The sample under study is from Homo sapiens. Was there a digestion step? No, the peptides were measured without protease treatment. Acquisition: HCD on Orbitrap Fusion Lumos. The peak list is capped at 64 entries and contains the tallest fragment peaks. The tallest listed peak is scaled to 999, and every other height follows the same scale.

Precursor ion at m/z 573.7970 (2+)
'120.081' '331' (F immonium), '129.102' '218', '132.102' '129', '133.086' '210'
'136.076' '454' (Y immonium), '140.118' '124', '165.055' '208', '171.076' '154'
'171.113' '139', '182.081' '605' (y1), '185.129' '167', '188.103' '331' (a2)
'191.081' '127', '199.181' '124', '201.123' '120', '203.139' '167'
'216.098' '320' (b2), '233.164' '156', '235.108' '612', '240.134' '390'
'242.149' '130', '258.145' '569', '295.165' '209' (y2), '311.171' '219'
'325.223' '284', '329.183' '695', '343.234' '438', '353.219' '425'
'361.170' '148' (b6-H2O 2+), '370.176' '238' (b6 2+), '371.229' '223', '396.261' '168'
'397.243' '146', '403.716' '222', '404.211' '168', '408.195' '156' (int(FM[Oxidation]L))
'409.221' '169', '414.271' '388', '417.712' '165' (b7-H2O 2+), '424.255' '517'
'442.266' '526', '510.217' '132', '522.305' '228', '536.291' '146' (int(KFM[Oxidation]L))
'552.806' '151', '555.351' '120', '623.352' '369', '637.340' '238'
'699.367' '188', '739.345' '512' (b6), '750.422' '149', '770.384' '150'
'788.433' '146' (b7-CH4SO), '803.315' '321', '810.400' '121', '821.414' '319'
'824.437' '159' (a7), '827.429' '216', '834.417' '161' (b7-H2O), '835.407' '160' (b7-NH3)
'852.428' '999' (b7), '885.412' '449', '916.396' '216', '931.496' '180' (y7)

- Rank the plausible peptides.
  NTTKFM[Oxidation]LLY [confident, 99%]
Likely co-fragmented peptide: DFDM[Oxidation]TLSRF (2+, m/z 574.26): 409.221 is y3; 522.305 is y4; 623.352 is y5; 770.384 is y6; 885.412 is y7